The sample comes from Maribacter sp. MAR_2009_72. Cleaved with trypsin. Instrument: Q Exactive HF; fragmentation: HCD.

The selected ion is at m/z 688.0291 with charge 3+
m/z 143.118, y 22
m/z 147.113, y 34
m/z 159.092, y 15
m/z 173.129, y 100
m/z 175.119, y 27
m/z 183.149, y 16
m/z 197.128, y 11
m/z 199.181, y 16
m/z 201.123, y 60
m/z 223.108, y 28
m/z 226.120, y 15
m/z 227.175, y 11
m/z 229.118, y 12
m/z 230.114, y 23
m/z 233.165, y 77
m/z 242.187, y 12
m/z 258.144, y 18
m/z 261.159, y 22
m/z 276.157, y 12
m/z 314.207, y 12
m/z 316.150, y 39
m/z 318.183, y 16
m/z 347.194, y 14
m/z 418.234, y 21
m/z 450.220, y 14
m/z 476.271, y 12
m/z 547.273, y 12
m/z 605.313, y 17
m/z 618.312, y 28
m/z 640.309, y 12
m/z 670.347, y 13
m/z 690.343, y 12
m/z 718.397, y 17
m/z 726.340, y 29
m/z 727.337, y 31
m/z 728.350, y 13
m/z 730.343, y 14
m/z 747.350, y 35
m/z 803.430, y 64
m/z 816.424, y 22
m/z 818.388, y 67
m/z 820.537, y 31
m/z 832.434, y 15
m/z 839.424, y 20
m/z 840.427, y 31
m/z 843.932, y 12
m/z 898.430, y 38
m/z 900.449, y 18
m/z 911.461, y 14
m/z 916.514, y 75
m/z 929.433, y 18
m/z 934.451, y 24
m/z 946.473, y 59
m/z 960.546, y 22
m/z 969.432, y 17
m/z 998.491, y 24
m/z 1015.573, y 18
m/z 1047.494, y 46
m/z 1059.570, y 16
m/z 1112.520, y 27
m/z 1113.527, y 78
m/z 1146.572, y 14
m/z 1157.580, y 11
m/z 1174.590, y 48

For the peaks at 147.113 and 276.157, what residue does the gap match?
Difference 129.044, in line with glutamate (E) (residue mass 129.043).

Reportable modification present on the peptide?
Negative.

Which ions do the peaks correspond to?
y(1): 147.113
y(2): 276.157
y(3): 347.194
y(4): 418.234
y(5): 547.273
y(6): 618.312
y(7): 747.350
y(8): 818.388
y(10): 1047.494
y(11): 1146.572
b(6): 690.343
b(7): 803.430
b(8): 916.514
b(9): 1015.573
y(2)-H2O: 258.144
y(9)-NH3: 929.433
a(2): 223.108
IVT internal: 314.207

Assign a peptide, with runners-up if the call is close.
SYDKPVLIVTQAEAEAAEK (confidence 99%)

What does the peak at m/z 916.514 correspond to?
You are looking at b(8) at m/z 916.514, which corresponds to the first 8 residues (SYDKPVLI), charge 1+.

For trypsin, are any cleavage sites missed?
No missed sites.

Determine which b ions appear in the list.
b6, b7, b8 and b9.